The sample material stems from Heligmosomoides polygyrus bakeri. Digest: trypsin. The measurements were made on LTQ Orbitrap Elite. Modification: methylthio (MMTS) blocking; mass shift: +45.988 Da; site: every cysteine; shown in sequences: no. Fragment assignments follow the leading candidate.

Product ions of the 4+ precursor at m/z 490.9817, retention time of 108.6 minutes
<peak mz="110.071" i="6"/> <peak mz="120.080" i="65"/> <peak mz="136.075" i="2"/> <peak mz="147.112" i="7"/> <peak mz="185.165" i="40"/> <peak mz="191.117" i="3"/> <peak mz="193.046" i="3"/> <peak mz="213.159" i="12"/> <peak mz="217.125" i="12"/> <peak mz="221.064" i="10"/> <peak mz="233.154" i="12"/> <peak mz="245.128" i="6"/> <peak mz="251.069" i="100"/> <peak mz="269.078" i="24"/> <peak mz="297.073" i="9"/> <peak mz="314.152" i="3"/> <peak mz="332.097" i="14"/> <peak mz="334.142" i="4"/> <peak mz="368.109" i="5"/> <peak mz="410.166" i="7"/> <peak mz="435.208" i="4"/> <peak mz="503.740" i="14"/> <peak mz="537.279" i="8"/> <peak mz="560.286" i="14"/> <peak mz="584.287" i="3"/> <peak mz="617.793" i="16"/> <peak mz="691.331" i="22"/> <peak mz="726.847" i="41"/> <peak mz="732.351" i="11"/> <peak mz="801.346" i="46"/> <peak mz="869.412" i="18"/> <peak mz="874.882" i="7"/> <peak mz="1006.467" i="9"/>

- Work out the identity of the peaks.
  120.08 imm(F)
801.35 y14++
726.85 y13++
185.17 a2
269.08 int. FC-CO
691.33 y12++
869.41 y8
617.79 y11++
560.29 y10++
503.74 y9++
213.16 b2
732.35 y7
297.07 int. FC
1006.47 y9
874.88 y15++
147.11 y1
110.07 imm(H)
368.11 int. FCA
334.14 int. AFD
435.21 y8++

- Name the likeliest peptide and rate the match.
  #1 VIFCAFDIHHGDGQLDK | firm, 99%

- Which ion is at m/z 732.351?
  Assignment for m/z 732.351: y7, i.e. the last 7 residues (GDGQLDK), charge 1+.

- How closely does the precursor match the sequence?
  The error is +0.3 ppm, given a calculated m/z of 490.9816.